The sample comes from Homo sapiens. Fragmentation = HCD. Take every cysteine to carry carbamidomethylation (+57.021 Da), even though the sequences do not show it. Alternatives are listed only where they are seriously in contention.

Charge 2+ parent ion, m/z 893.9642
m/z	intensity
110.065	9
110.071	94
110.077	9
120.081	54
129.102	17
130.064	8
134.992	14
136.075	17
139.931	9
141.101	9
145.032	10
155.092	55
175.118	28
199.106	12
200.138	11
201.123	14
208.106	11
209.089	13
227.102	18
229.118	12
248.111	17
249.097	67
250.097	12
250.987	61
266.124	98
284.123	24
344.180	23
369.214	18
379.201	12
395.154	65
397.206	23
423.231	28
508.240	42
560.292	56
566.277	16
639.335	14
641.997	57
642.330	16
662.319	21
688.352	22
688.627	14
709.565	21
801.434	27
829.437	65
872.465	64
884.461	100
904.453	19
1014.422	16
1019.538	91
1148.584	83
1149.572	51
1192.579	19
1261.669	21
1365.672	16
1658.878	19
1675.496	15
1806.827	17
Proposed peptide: Q(deam)PADLLEFALQHFTR
Reliability: probable, 85%
Next best: QPADLLEFALQHFTR at M+1 [outside chance, 5%]
The 1 Da shift has two readings: isotope or deamidation.
Elemental formula: C82H123N21O24
Calculated monoisotopic mass: 1785.9050 Da
Precursor mass error: +5.0 ppm
Matched intensity: 55%
Backbone bonds with an ion: 11 of 14
From protein: cAMP-dependent protein kinase type II-beta regulatory subunit (PRKAR2B, P31323)
Taxon: Homo sapiens
Observed mass: 1785.914 Da
Order not fixed by the main ion series: A3-L5, F13-T14
Interpreted peaks for the leading candidate:
  175.118 y1 +R
  423.231 y3 +FT
  560.292 y4 +H
  688.352 y5 +Q
  801.434 y6 +L
  872.465 y7 +A
  1019.538 y8 +F
  1148.584 y9 +E
  1261.669 y10 +L
  829.437 y14^2
  227.102 b2 +Q(deam)P
  639.335 b6
  566.277 y9-17^2
  209.089 b2-18
  395.154 b4-18
  508.240 b5-18
  199.106 a2
  201.123 int. DL-28
  229.118 int. DL
  266.124 int. QH
  284.123 int. PAD
  397.206 int. PADL
  110.071 imm. H
  120.081 imm. F